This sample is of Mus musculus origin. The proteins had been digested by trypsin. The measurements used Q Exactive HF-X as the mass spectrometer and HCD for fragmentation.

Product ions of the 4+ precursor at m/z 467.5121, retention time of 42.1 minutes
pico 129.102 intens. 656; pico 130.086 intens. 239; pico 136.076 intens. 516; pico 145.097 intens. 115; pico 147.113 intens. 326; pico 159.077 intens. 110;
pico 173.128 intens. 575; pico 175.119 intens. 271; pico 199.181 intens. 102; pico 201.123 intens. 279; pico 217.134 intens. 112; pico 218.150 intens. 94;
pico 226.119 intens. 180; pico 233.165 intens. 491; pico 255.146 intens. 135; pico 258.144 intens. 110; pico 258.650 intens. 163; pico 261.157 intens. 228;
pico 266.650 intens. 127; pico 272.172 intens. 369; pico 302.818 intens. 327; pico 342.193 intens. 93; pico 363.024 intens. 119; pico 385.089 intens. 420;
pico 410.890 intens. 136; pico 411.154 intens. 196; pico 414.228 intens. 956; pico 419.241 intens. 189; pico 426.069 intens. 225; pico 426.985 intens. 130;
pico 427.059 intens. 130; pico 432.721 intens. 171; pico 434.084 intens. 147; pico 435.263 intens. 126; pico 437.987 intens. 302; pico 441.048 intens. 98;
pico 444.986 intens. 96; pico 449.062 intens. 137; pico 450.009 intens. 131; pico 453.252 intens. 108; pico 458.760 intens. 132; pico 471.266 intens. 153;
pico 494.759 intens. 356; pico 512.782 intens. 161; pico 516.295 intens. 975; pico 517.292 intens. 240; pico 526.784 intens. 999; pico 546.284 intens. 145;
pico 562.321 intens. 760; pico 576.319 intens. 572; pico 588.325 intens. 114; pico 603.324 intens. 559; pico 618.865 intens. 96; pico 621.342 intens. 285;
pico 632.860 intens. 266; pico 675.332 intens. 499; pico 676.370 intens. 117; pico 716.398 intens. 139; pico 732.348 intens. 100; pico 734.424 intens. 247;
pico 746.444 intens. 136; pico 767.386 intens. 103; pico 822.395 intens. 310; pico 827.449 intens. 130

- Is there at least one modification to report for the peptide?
  Modifications to report: none.

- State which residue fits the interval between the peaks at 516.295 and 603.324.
  The spacing of 87.029 matches serine (S), whose residue mass is 87.032.

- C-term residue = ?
  Arginine (R)

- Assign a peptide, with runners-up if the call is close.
  TAVRRQDPQVLSPFPR (99%)

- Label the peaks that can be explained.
  b9++ = 526.784 | y4+ = 516.295 | b7++ = 414.228 | b10++ = 576.319 | y5+ = 603.324 | y2+ = 272.172 | y1+ = 175.119 | b11++ = 632.860 | y3+ = 419.241 | y4++ = 258.650 | y2-NH3+ = 255.146 | b7+ = 827.449 | b12++ = 676.370 | a2+ = 145.097

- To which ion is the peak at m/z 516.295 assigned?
  For m/z 516.295, the assignment is y4+: the last 4 residues (PFPR), charge 1+.

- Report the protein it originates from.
  Transcriptional repressor NF-X1 (Nfx1, B1AY10), residues 309 to 324.

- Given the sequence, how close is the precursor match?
  The m/z should be 467.5129 in theory, so the error is -1.7 ppm.

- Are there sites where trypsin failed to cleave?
  missed=2; after R4 and R5.